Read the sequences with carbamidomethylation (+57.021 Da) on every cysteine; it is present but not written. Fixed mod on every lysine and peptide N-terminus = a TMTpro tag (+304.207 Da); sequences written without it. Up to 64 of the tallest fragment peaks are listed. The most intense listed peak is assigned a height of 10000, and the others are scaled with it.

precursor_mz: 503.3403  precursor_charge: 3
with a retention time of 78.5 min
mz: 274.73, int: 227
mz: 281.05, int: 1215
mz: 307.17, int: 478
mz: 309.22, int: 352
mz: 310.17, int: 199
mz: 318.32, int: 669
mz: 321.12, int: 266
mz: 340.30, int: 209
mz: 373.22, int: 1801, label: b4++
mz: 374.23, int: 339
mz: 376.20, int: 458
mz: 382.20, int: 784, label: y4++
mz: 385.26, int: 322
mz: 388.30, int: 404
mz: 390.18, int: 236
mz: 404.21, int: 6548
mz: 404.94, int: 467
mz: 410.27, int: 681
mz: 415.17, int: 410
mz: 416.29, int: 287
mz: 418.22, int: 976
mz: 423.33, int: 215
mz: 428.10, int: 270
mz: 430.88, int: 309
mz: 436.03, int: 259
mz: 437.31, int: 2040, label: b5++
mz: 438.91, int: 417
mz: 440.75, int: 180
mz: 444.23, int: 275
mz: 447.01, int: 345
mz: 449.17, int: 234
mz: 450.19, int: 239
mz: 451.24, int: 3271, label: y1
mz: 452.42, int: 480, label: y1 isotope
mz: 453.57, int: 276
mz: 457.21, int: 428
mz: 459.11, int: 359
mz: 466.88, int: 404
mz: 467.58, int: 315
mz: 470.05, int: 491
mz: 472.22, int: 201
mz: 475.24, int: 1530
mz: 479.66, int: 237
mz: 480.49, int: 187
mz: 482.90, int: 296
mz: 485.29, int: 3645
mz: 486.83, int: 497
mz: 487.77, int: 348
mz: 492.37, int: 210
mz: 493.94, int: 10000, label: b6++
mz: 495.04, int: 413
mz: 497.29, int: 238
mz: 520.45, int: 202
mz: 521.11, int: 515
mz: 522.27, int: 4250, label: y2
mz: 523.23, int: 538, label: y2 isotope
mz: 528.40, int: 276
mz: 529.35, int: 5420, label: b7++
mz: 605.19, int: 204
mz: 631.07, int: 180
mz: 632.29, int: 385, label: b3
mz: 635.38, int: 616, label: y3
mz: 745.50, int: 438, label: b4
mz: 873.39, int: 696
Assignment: TLLLQIAK
Match probability: 99%
Other contenders: none
Modified residues: only the fixed ones; Calculated monoisotopic mass: 1506.9994 Da; Precursor mass error: -0.2 ppm; Matched intensity: 50%; Cleavages seen: 5 of 7; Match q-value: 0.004; From protein: Troponin I, cardiac muscle (TNNI3, P19429); Location: 51-58; Neutral mass: 1506.999 Da; Residues the ladder does not order: T1-L3

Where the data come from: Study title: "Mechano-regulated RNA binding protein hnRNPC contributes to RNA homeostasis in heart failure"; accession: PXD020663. Taxonomy: Homo sapiens. For digestion, trypsin was used. Note that the data were acquired on Orbitrap Fusion Lumos with CID fragmentation. MS2 resolution: low (0.5 m/z tolerance).